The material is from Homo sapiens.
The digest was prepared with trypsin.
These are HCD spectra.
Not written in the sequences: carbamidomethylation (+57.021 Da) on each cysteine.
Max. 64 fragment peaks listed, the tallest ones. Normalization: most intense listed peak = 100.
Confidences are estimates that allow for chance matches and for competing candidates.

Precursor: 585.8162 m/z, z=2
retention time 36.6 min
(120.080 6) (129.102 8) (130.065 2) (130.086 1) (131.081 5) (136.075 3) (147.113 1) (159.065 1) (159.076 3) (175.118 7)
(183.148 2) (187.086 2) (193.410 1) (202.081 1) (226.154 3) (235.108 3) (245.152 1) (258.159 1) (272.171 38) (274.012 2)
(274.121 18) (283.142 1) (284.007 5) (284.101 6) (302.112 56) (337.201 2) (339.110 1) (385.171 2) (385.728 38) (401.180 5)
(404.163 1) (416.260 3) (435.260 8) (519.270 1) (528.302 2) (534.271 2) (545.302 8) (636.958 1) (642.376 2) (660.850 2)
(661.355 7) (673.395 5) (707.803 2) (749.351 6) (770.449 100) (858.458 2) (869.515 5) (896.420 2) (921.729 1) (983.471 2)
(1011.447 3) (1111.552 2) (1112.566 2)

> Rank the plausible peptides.
DWVPKELQR (firm)

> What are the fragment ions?
175.118 y1+
226.154 internal-PK
284.101 b2-H2O+
302.112 b2+
337.201 y5++
385.728 y6++
401.180 b3+
416.260 y3+
435.260 y7++
528.302 y8++
545.302 y4+
673.395 y5+
770.449 y6+
869.515 y7+

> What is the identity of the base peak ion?
mz=770.449; ion=y6+; description=the last 6 residues (PKELQR), charge 1+

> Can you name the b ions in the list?
b2 and b3.